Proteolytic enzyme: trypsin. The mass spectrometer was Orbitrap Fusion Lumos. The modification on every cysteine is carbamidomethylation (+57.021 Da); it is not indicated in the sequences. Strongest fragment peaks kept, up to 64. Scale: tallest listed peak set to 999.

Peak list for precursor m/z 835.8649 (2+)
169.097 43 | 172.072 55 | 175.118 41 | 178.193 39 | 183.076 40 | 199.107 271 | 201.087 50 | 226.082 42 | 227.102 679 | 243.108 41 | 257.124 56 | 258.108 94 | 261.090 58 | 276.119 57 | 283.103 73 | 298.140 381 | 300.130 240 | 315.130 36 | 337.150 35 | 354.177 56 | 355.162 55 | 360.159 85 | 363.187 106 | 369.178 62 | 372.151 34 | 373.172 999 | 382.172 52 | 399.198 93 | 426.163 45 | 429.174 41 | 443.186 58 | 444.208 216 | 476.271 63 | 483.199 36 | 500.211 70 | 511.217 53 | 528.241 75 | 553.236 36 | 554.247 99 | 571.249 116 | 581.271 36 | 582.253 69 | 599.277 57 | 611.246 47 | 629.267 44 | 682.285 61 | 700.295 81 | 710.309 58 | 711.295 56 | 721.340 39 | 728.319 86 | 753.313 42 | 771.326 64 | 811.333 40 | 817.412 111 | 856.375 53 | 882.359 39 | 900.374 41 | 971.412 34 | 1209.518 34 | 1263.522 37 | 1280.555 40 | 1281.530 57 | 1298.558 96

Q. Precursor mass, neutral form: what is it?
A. Computed: 1669.715 Da. Method: (m/z − 1.00728) × 2.

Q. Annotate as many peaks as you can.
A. 373.172 y4, 227.102 internal-PE, 298.140 internal-APE, 199.107 internal-PE-CO, 300.130 b3, 444.208 y5, 1298.558 b14, 258.108 y3-H2O, 399.198 b4, 728.319 b7, 528.241 b5, 283.103 b3-NH3, 582.253 b6-NH3, 369.178 internal-APEA, 710.309 b7-H2O, 599.277 b6, 276.119 y3, 1281.530 b14-NH3, 354.177 internal-GQAP, 711.295 b7-NH3, 257.124 internal-AGQ, 355.162 y4-H2O, 172.072 b2, 856.375 b9, 511.217 b5-NH3, 382.172 b4-NH3, 201.087 internal-EA, 169.097 internal-AP, 243.108 internal-NQ, 183.076 internal-EA-H2O, 1280.555 b14-H2O, 315.130 internal-GADA, 581.271 b6-H2O, 971.412 b10, 372.151 internal-DAGQ, 1209.518 b13-H2O

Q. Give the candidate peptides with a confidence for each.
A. GNQVEAEGADAGQAPEAG 0.99

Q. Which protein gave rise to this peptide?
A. Peripherin-2 (PRPH2, P23942), residues 329 to 346.

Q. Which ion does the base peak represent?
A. Peak m/z 373.172 -> y4: the last 4 residues (PEAG), charge 1+.

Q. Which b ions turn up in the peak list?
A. b2, b3, b4, b5, b6, b7, b9, b10 and b14.

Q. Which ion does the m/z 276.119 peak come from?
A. m/z: 276.119 | Ion: y3 | Description: the last 3 residues (EAG), charge 1+